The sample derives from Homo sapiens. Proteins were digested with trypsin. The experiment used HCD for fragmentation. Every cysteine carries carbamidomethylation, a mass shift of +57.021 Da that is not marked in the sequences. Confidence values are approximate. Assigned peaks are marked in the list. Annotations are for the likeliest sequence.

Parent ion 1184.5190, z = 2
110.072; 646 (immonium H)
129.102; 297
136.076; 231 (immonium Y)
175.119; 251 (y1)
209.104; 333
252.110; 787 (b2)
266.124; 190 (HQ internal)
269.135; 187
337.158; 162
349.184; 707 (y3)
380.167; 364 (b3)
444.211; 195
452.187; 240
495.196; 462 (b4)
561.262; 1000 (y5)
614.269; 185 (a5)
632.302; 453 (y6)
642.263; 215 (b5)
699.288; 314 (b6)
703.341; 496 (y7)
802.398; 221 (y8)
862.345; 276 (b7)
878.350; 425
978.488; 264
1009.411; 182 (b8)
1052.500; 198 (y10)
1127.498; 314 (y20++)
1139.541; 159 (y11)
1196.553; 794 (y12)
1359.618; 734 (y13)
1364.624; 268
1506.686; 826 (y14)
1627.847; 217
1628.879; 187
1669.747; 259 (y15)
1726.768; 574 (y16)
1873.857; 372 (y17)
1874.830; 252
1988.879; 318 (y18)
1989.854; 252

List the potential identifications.
(carb)-AHQDFGYFYGSSYVAAPDSSR (near certain)

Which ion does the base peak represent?
The peak at m/z 561.262 is y5: the last 5 residues (PDSSR), charge 1+.

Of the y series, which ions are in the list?
y1, y3, y5, y6, y7, y8, y10, y11, y12, y13, y14, y15, y16, y17, y18 and y20.